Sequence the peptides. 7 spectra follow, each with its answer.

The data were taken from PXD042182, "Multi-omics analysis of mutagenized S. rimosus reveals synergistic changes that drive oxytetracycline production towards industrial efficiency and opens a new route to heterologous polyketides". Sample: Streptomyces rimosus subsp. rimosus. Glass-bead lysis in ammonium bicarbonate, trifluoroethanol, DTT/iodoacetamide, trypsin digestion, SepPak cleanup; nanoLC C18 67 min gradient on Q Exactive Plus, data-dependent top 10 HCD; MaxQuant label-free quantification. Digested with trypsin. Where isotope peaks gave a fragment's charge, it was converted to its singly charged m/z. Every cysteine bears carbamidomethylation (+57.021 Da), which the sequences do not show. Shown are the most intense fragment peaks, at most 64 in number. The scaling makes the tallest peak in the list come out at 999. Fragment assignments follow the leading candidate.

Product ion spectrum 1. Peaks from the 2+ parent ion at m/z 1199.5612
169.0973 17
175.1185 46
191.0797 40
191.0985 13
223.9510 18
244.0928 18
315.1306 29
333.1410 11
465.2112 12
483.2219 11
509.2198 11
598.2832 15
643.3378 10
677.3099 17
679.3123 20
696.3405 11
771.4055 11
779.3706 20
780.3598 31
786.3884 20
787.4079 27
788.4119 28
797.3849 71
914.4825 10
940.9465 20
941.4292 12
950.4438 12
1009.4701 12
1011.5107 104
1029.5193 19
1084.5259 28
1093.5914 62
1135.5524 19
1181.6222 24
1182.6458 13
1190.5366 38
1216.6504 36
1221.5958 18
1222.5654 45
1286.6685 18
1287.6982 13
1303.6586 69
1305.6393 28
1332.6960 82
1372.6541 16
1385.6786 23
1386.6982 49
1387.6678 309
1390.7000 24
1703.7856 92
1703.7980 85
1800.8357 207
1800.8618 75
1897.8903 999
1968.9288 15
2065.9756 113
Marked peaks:
- 175.1185: y1
- 643.3378: y5
- 1084.5259: y10
- 1221.5958: y11
- 1703.7856: y16
- 1800.8357: y17
- 1897.8903: y18
- 1968.9288: y19
- 2065.9756: y20
- 333.1410: b4
- 598.2832: b7
- 1372.6541: y13-NH3
- 244.0928: b3-H2O
- 315.1306: b4-H2O
- 483.2219: b6-H2O
- 169.0973: internal AP
- 509.2198: internal PPPGC
Suggested sequence: SSSAPAPPPGCPAHAQNAGGPWQR (90%)
Modified residues: only the fixed ones

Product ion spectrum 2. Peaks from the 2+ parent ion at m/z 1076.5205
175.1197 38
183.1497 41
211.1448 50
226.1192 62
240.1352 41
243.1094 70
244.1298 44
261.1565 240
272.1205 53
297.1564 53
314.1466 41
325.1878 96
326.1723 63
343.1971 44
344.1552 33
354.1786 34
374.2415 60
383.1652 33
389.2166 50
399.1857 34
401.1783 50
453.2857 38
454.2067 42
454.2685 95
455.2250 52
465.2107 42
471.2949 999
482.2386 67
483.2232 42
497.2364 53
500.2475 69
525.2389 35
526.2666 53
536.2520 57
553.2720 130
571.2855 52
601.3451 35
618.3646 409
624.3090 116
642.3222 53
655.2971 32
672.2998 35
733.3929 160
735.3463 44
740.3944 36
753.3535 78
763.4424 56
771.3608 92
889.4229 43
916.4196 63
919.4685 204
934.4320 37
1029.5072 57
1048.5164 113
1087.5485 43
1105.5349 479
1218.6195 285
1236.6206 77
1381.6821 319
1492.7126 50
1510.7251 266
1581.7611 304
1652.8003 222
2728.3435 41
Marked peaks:
- 261.1565: y2
- 374.2415: y3
- 471.2949: y4
- 618.3646: y5
- 733.3929: y6
- 919.4685: y7
- 1048.5164: y8
- 1105.5349: y9
- 1218.6195: y10
- 1381.6821: y11
- 1510.7251: y12
- 1581.7611: y13
- 1652.8003: y14
- 500.2475: b6
- 571.2855: b7
- 642.3222: b8
- 771.3608: b9
- 934.4320: b10
- 244.1298: y2-NH3
- 453.2857: y4-H2O
- 454.2685: y4-NH3
- 1492.7126: y12-H2O
- 240.1352: b3-H2O
- 297.1564: b4-H2O
- 354.1786: b5-H2O
- 482.2386: b6-H2O
- 483.2232: b6-NH3
- 553.2720: b7-H2O
- 624.3090: b8-H2O
- 753.3535: b9-H2O
- 916.4196: b10-H2O
- 1029.5072: b11-H2O
- 183.1497: internal PL-CO
- 211.1448: internal PL
- 243.1094: internal GGQ
- 314.1466: internal GGQA
- 325.1878: internal PLN
- 344.1552: internal TGGQ
Suggested sequence: VGTGGQAAEYLGEWDFPLNK (99%)
Modified residues: none

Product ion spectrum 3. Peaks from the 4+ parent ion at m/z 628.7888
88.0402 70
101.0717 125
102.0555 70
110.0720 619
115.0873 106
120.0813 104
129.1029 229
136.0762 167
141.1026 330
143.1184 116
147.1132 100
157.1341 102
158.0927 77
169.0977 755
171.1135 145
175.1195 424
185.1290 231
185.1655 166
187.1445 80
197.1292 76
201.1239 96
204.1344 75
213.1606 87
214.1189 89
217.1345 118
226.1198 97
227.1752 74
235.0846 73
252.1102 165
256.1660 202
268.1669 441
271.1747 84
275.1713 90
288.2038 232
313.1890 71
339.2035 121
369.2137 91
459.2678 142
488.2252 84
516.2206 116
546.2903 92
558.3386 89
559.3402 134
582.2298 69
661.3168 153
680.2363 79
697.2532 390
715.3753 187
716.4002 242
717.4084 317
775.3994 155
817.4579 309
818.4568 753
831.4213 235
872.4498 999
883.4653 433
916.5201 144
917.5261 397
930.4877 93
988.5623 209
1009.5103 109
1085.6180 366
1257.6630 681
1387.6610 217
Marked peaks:
- 175.1195: y1
- 288.2038: y2
- 775.3994: y7
- 872.4498: y8
- 1009.5103: y9
- 1387.6610: y13
- 252.1102: b2
- 582.2298: b6
- 697.2532: b7
- 158.0927: y1-NH3
- 271.1747: y2-NH3
- 235.0846: b2-NH3
- 88.0402: immonium D
- 102.0555: immonium E
- 110.0720: immonium H
- 136.0762: immonium Y
Suggested sequence: NHDSGADVDTLGYSAHPSAEAELR (90%)
Modified residues: none

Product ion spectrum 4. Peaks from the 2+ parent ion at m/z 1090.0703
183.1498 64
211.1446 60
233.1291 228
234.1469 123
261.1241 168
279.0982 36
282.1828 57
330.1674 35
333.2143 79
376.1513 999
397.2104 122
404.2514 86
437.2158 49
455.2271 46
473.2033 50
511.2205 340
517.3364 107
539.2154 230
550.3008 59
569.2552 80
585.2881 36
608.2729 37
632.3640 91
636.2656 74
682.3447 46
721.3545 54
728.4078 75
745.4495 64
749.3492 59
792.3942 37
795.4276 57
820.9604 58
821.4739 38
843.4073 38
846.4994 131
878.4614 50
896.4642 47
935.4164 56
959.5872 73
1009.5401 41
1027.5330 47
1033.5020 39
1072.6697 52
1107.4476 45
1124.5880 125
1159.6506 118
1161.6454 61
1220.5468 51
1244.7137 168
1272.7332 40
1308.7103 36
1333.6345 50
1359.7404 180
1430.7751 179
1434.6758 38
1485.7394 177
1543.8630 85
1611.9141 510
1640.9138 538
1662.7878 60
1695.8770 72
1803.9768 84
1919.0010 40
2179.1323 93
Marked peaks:
- 234.1469: y2
- 333.2143: y3
- 404.2514: y4
- 517.3364: y5
- 632.3640: y6
- 745.4495: y7
- 846.4994: y8
- 959.5872: y9
- 1072.6697: y10
- 1244.7137: y12
- 1359.7404: y13
- 1430.7751: y14
- 1543.8630: y15
- 1640.9138: y16
- 820.9604: y16^2
- 1803.9768: y17
- 1919.0010: y18
- 261.1241: b2
- 376.1513: b3
- 539.2154: b4
- 636.2656: b5
- 749.3492: b6
- 935.4164: b8
- 1220.5468: b11
- 1333.6345: b12
- 1434.6758: b13
- 1662.7878: b15
- 233.1291: a2
- 511.2205: a4
- 608.2729: a5
- 721.3545: a6
- 2179.1323: precursor
- 183.1498: internal PL-CO
- 211.1446: internal PL
- 279.0982: internal YD
- 282.1828: internal PLA
- 330.1674: internal TLD
- 397.2104: internal PLAD
- 569.2552: internal PLADGD
Suggested sequence: PYDYPLADGDLLTLDLAVSK (90%)
Modified residues: none

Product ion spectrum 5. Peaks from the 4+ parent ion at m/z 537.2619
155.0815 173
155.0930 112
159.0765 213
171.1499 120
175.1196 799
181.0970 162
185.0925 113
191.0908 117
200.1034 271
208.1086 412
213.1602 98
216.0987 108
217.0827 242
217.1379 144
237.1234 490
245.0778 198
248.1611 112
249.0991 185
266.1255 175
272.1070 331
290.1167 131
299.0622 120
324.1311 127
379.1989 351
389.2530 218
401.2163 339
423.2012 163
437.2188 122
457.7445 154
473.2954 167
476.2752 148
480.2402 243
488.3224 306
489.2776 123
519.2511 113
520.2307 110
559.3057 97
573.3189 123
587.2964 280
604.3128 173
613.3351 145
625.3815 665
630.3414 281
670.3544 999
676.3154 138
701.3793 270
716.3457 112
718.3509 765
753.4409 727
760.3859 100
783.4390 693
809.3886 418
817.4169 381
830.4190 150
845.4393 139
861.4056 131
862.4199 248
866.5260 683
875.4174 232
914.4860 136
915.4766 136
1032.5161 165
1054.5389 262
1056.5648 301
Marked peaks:
- 175.1196: y1
- 489.2776: y4
- 604.3128: y5
- 718.3509: y6
- 817.4169: y7
- 1032.5161: y9
- 200.1034: b3
Suggested sequence: GAAASSYHQLQSQVNDDAKR (90%)
Modified residues: none

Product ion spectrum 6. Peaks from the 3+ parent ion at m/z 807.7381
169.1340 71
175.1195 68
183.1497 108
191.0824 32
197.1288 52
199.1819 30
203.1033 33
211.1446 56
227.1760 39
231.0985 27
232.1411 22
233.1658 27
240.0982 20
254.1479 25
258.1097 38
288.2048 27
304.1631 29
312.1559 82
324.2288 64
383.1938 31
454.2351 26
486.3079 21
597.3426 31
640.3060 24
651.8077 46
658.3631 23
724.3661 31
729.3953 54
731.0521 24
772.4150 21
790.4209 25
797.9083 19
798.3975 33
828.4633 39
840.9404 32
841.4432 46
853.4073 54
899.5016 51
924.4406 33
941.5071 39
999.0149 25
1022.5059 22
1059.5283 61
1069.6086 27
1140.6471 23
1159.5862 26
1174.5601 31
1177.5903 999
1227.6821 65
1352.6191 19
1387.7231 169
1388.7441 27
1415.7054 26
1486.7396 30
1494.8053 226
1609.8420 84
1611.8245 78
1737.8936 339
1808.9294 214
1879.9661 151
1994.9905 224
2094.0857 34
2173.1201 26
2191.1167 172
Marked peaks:
- 175.1195: y1
- 304.1631: y2
- 1494.8053: y15
- 1609.8420: y16
- 840.9404: y17^2
- 1737.8936: y18
- 1808.9294: y19
- 1879.9661: y20
- 1994.9905: y21
- 2191.1167: y23
- 231.0985: b2
- 1059.5283: b23^2
- 2173.1201: y23-H2O
- 203.1033: a2
- 258.1097: internal DAA
- 312.1559: internal PVD
- 383.1938: internal PVDA
- 841.4432: y17^2 M+1
Suggested sequence: TEPVDAAGADGGPAVISGAVRPEER (90%)
Modified residues: none

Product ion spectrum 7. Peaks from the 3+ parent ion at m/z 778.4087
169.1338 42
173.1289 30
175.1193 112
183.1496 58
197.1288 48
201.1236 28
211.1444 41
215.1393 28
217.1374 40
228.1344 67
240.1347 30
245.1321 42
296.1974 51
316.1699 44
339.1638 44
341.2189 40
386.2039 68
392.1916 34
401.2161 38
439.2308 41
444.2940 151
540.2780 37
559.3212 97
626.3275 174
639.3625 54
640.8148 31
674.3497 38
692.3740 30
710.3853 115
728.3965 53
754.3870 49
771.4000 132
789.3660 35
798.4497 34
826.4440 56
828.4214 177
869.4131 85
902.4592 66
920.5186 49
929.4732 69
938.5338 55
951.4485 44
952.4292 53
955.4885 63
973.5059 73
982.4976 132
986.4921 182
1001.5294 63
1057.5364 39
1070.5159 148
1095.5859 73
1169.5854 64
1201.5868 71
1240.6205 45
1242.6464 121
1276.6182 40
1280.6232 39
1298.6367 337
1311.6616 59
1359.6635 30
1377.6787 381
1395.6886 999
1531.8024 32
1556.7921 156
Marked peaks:
- 175.1193: y1
- 444.2940: y4
- 559.3212: y5
- 674.3497: y6
- 771.4000: y7
- 828.4214: y8
- 929.4732: y9
- 986.4921: y10
- 1057.5364: y11
- 1201.5868: y13
- 1298.6367: y14
- 1395.6886: y15
- 386.2039: b5
- 728.3965: b9
- 938.5338: b11
- 1280.6232: y14-H2O
- 640.8148: y14-H2O^2
- 1377.6787: y15-H2O
- 240.1347: b3-H2O
- 439.2308: b6-H2O
- 540.2780: b7-H2O
- 710.3853: b9-H2O
- 920.5186: b11-H2O
- 173.1289: internal TV-CO
- 183.1496: internal LP-CO
- 201.1236: internal TV
- 211.1444: internal LP
- 228.1344: internal VGA
Suggested sequence: GTVGAATGLPLPPGSAGTGPDDGVIR (99%)
Modified residues: none